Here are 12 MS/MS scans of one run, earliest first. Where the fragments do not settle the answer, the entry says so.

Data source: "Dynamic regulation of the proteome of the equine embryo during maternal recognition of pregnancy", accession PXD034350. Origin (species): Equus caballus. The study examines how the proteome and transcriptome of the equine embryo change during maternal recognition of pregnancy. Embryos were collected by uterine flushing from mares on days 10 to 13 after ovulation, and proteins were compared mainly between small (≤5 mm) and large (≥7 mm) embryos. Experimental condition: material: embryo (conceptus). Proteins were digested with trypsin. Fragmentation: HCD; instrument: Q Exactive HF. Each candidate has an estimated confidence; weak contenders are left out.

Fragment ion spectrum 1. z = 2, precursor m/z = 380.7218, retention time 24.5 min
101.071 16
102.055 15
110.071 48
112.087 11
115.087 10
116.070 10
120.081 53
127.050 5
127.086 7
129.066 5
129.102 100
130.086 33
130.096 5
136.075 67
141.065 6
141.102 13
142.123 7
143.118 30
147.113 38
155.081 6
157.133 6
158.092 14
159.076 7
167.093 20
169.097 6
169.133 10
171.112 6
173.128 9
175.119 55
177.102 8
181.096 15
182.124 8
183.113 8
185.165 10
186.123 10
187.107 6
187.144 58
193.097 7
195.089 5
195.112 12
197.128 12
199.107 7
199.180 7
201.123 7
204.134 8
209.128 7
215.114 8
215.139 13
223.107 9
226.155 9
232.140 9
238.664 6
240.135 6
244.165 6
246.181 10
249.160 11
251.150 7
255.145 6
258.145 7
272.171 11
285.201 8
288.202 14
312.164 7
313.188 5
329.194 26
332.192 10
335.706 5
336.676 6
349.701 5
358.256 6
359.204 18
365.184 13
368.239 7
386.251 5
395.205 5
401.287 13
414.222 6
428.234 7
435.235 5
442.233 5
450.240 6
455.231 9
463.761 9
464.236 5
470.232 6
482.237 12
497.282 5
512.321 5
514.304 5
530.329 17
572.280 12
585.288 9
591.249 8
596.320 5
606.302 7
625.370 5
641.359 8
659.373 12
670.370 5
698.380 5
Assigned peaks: none made
Potential peptides: unknown

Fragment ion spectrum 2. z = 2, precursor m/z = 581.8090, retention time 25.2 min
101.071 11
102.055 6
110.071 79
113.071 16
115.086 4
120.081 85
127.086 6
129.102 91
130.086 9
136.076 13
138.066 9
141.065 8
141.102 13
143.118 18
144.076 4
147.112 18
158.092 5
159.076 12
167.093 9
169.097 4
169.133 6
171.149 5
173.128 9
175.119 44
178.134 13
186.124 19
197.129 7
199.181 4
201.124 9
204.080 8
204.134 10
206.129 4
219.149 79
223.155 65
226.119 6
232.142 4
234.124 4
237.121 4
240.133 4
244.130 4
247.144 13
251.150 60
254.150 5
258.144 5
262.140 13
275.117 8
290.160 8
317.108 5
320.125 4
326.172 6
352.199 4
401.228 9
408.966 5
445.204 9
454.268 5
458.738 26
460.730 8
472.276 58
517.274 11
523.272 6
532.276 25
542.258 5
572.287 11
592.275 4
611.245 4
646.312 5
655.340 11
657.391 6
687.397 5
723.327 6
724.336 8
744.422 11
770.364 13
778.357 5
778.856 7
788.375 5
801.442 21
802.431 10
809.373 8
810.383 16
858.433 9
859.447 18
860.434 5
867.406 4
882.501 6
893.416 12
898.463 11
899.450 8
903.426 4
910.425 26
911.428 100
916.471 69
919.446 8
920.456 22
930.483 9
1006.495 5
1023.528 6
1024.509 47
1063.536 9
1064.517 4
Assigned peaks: none made
Potential peptides: unidentified

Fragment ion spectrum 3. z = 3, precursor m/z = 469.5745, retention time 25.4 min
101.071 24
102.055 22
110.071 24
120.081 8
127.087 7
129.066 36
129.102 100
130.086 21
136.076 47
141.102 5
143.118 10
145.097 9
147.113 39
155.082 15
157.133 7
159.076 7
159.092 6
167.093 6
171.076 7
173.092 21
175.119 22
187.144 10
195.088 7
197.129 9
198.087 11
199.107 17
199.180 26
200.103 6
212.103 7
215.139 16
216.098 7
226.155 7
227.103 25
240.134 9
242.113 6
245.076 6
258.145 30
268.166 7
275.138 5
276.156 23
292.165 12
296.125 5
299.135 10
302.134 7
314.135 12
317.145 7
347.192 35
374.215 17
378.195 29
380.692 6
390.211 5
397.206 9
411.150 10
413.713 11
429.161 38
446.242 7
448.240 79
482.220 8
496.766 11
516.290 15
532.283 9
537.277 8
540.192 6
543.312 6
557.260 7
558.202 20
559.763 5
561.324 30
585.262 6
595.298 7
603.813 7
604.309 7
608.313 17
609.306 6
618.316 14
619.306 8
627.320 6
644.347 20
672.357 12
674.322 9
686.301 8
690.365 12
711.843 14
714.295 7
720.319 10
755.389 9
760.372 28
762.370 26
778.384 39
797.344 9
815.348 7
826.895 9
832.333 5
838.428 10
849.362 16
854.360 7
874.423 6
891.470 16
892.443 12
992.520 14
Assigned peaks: none made
Potential peptides: not identified
Several fragments fit a peptide of similar m/z: YKPESDELTAEK/3 at m/z 470.56, with y(1) 147.113, y(2) 276.156, b(2) 292.165, y(3) 347.192, y(4) 448.240, y(5) 561.324, y(6) 690.365, b(6) 720.319, b(7) 849.362

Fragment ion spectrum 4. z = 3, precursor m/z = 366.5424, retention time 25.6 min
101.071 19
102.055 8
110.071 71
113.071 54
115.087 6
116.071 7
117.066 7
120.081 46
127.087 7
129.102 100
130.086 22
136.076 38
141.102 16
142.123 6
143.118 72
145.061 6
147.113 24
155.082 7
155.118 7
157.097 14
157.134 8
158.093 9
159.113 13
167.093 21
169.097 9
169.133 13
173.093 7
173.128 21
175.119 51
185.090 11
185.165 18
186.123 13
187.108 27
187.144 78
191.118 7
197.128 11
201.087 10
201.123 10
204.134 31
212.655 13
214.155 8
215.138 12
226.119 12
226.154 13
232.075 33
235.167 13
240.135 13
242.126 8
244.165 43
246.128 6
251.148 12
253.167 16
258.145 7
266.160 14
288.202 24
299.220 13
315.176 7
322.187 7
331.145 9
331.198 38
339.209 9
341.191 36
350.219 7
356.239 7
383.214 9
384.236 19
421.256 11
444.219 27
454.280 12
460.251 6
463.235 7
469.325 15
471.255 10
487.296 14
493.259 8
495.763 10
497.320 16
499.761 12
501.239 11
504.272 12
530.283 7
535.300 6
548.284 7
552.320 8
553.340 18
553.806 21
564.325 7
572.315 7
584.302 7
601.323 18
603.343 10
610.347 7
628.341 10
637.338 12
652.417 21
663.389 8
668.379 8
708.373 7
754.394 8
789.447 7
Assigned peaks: none made
Potential peptides: no confident match

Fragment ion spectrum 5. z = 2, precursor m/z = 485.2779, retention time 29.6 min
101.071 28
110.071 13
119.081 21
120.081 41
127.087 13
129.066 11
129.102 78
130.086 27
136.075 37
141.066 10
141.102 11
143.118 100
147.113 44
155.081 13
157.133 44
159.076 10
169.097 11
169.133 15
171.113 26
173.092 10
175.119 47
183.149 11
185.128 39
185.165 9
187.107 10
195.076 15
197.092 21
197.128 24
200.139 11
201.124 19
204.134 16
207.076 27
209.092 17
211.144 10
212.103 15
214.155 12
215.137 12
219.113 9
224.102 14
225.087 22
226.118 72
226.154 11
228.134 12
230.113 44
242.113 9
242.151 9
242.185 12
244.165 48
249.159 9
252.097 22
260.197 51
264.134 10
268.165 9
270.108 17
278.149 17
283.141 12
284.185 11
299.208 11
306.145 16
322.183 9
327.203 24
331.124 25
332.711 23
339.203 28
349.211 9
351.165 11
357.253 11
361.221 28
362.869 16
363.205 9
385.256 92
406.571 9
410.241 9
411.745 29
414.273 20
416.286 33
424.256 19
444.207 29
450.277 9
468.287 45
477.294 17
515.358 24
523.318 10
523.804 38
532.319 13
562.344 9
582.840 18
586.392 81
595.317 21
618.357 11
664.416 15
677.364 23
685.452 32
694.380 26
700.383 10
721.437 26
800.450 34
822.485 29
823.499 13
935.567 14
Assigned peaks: none made
Potential peptides: unknown

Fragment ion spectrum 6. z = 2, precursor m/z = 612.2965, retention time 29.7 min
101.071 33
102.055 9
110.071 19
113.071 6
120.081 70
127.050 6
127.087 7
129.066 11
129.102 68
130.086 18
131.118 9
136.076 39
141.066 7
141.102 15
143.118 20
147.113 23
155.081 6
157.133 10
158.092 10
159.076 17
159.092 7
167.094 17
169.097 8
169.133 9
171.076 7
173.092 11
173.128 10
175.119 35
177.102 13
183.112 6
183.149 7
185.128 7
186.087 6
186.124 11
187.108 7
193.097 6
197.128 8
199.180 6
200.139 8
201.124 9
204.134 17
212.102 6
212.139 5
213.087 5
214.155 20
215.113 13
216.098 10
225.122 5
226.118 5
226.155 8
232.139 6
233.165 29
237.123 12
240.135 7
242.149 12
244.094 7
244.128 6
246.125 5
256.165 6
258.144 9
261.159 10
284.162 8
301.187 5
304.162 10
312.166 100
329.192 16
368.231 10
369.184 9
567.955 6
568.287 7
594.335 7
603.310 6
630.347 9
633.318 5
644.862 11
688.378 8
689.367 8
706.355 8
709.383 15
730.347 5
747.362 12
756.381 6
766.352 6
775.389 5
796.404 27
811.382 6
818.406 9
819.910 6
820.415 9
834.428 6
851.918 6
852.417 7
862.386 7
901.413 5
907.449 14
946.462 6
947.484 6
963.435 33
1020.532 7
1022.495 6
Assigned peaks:
175.119 y(1) +R
304.162 y(2) +E
633.318 y(5) +TVE
747.362 y(6) +N
862.386 y(7) +D
963.435 y(8) +T
261.159 b(2) +FI
158.092 y(1)-NH3
233.165 a(2)
102.055 imm E
120.081 imm F
Potential peptides:
  FITDNTVEER	very likely

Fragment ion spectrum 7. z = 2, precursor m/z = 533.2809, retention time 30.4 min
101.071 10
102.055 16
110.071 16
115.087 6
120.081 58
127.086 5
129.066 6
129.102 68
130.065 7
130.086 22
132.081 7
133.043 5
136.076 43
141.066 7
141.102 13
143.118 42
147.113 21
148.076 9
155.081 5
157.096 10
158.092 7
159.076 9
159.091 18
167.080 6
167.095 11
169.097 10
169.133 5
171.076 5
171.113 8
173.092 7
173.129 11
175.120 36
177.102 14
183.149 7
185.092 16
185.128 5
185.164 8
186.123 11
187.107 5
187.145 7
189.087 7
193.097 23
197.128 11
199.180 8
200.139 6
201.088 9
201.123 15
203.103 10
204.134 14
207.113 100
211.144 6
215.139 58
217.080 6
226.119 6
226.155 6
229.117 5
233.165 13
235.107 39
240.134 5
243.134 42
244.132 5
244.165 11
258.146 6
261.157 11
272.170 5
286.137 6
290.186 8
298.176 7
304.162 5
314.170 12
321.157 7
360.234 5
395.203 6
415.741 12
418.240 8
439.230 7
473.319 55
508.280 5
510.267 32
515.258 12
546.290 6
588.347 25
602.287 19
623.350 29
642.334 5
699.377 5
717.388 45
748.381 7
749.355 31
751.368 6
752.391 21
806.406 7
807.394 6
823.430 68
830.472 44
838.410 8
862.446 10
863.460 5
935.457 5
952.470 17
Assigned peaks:
175.120 y(1) +R
439.230 y(3) +TY
510.267 y(4) +A
623.350 y(5) +I
752.391 y(6) +E
823.430 y(7) +A
952.470 y(8) +E
243.134 b(2) +LE
314.170 b(3) +A
158.092 y(1)-NH3
321.157 y(2)-NH3
806.406 y(7)-NH3
215.139 a(2)
102.055 imm E
136.076 imm Y
Potential peptides:
  LEAEIATYR	near certain

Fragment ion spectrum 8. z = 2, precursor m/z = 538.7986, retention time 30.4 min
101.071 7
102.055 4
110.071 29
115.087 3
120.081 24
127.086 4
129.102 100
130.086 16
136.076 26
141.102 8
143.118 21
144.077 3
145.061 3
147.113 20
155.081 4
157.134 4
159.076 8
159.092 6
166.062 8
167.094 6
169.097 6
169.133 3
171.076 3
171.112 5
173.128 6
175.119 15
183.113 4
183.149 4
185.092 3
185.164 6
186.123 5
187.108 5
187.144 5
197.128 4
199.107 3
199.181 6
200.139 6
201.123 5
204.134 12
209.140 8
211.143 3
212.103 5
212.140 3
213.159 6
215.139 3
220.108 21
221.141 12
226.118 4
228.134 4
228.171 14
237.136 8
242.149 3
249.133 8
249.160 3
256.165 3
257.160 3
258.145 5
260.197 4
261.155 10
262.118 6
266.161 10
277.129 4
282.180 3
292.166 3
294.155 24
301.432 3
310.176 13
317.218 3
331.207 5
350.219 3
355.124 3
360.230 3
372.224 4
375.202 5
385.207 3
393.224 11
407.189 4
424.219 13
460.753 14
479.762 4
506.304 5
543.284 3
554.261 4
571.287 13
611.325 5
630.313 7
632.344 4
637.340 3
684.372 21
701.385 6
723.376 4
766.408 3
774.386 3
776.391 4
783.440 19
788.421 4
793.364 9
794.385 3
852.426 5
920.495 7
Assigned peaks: none made
Potential peptides: unknown

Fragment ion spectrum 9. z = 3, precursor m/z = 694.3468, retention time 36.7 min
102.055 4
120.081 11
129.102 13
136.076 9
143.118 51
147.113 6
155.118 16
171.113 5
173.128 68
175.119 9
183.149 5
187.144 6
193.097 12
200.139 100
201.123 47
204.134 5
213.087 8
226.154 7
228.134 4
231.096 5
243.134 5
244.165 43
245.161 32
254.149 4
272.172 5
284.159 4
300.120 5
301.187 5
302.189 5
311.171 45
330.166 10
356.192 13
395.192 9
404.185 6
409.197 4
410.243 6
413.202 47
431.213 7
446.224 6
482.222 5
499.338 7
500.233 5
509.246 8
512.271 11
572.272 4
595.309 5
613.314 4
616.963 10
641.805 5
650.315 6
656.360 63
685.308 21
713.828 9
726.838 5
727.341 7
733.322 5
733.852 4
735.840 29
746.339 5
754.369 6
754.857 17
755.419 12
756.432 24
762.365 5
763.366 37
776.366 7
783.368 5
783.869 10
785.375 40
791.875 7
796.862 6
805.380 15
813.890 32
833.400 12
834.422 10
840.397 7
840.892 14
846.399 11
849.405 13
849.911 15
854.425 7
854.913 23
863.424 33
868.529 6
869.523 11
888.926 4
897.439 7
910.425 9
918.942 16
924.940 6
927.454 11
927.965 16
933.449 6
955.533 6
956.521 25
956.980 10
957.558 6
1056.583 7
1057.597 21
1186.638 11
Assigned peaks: none made
Potential peptides: unknown

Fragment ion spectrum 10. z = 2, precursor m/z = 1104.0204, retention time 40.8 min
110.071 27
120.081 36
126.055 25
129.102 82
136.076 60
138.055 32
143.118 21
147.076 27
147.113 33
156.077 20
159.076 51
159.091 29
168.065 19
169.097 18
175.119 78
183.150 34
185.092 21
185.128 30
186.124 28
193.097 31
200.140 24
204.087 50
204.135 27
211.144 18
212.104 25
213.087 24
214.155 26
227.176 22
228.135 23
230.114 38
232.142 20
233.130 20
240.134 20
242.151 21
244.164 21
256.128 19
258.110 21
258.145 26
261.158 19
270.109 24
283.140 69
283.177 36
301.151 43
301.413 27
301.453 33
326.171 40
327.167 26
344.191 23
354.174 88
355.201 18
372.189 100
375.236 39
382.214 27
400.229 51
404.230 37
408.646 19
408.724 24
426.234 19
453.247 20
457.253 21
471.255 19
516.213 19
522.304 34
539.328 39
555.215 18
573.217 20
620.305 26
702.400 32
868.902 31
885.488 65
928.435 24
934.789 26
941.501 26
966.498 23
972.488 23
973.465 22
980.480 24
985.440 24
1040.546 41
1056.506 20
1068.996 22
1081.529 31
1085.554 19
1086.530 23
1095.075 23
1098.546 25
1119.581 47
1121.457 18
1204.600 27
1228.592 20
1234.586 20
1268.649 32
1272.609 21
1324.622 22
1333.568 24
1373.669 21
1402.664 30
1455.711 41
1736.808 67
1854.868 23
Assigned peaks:
147.113 y(1) +K
404.230 y(3) +WA
885.488 y(8)
1119.581 y(10) +FS
1736.808 y(16)
868.902 y(16)(2+)
159.076 b(2) +SA
230.114 b(3) +A
301.151 b(4) +A
372.189 b(5) +A
471.255 b(6) +V
129.102 y(1)-H2O
200.140 y(2)-H2O
980.480 y(19)-H2O(2+)
212.104 b(3)-H2O
283.140 b(4)-H2O
354.174 b(5)-H2O
453.247 b(6)-H2O
344.191 a(5)
242.151 int(AAV)
256.128 int(PAS)
270.109 int(PGD)
355.201 int(VPAS)
120.081 imm F
159.091 imm W
Potential peptides:
  SAAAAVPASSC[Carbamidomethyl]DFSPGDLVWAK	very likely

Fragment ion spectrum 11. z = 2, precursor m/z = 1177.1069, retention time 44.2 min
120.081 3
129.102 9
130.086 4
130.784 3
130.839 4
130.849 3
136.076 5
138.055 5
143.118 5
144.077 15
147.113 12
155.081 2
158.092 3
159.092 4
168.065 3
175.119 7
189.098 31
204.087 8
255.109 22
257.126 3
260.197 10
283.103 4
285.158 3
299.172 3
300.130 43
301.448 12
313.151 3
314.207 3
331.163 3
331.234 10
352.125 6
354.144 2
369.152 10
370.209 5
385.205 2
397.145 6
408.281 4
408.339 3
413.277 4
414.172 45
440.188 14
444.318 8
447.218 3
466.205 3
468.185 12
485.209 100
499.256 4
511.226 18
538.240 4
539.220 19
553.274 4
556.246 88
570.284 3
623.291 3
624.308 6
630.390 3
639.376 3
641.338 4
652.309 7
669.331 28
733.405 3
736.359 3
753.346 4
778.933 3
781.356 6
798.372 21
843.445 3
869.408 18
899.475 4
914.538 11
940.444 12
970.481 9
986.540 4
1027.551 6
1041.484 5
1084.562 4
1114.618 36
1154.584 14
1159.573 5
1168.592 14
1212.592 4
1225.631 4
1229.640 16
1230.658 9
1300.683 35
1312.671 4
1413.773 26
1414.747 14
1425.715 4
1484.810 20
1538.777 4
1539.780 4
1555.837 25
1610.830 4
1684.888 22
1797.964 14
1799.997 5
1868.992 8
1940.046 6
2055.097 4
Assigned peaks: none made
Potential peptides: unknown

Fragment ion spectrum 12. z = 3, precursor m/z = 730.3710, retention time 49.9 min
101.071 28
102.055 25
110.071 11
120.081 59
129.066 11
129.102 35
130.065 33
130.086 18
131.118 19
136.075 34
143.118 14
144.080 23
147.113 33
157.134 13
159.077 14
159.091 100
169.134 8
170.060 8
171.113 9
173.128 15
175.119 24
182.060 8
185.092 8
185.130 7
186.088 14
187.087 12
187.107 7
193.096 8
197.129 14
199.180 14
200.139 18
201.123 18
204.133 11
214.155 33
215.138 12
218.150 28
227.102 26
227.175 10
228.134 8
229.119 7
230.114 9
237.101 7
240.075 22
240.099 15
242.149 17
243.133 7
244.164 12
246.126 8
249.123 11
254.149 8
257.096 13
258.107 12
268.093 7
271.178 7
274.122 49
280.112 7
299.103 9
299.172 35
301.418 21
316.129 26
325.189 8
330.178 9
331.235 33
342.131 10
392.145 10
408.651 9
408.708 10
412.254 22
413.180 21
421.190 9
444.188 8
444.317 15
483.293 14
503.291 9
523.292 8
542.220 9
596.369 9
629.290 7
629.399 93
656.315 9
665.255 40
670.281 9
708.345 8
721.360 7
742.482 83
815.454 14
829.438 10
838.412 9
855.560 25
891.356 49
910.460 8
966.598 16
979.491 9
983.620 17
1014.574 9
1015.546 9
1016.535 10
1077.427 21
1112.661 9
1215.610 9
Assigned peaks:
147.113 y(1) +K
218.150 y(2) +A
331.235 y(3) +L
444.317 y(4) +I
629.399 y(6) +GQ
742.482 y(7) +I
855.560 y(8) +L
983.620 y(9) +Q
1112.661 y(10) +E
274.122 b(2) +LC[Carbamidomethyl]
421.190 b(3) +F
665.255 b(5) +ED
891.356 b(7) +PE
1077.427 b(8) +W
129.102 y(1)-H2O
130.086 y(1)-NH3
200.139 y(2)-H2O
201.123 y(2)-NH3
966.598 y(9)-NH3
246.126 a(2)
143.118 int(IG-CO)
157.134 int(LA-CO)
171.113 int(IG)
185.130 int(LA)
186.088 int(GQ)
199.180 int(LI-CO)
214.155 int(QL-CO)
227.102 int(PE)
227.175 int(LI)
230.114 int(EQ-CO)
240.099 int(EQ-H2O)
242.149 int(QL)
258.107 int(EQ)
299.172 int(IGQ)
316.129 int(EW)
342.131 int(EDP)
392.145 int(FED)
412.254 int(QLIG)
413.180 int(PEW)
444.188 int(WEQ)
542.220 int(PEWE)
670.281 int(PEWEQ)
101.071 imm Q
102.055 imm E
120.081 imm F
159.091 imm W
Potential peptides:
  LC[Carbamidomethyl]FEDPEWEQLIGQILAK	near certain